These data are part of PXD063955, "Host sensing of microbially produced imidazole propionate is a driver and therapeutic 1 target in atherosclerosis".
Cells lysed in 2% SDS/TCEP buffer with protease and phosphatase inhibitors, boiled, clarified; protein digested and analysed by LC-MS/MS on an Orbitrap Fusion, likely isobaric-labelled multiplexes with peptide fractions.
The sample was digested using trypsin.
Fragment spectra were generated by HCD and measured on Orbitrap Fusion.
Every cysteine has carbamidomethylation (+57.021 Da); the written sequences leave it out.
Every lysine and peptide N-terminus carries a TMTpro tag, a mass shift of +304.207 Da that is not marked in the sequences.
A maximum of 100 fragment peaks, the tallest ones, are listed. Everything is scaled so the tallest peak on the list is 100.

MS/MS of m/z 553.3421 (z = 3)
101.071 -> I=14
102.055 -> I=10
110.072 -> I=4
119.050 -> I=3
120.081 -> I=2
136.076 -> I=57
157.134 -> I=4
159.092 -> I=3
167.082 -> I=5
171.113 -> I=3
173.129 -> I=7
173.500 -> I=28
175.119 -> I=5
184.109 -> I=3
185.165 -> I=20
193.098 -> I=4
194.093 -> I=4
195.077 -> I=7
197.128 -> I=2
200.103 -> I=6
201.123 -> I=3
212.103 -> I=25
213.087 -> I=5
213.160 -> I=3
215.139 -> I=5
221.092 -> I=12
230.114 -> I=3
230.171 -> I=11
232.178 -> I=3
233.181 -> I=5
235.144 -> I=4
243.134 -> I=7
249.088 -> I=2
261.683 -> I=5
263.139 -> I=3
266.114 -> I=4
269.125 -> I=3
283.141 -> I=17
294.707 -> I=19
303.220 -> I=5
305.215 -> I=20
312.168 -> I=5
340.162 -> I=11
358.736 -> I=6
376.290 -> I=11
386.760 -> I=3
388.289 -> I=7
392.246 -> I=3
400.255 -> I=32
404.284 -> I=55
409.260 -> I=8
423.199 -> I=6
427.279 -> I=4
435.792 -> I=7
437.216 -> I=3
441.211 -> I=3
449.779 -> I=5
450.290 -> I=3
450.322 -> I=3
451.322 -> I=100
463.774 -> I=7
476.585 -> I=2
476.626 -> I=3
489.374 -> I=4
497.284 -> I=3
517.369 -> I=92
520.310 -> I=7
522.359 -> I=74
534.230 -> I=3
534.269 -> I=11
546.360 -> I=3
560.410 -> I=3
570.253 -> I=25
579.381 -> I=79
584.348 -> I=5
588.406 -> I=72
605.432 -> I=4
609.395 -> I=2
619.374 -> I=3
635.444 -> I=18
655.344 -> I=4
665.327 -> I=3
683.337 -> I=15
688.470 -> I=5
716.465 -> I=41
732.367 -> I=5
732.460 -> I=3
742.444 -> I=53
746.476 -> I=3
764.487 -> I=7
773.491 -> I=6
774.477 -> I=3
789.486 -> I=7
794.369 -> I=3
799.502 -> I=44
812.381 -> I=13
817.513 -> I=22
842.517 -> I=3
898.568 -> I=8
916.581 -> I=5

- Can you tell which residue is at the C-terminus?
  Lysine, symbol K.

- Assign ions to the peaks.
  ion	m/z
y1 +K	451.322
y2 +A	522.359
y2^2+	261.683
y3 +G	579.381
y4 +Y	742.444
b1 +V	404.284
b2 +I	517.369
b3 +A	588.406
b4 +Q	716.465
b5 +T	817.513
b6 +V	916.581
b5-H2O	799.502
b6-H2O	898.568
a1	376.290
a2	489.374
a3	560.410
a4	688.470
int. TV-CO	173.129
int. YG-CO	193.098
int. AQ	200.103
int. TV	201.123
int. QT-H2O	212.103
int. YG	221.092
int. QT	230.114
int. VY-CO	235.144
int. VY	263.139
Imm-Q	101.071
Imm-Y	136.076
tag ion	305.215

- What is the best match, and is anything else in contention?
  VIAQTVYGAK, 0.99

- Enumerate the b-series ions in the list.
  b1, b2, b3, b4, b5 and b6.

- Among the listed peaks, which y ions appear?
  y1, y2, y3 and y4.

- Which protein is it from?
  Monofunctional C1-tetrahydrofolate synthase, mitochondrial (Mthfd1l, Q3V3R1), residues 870 to 879.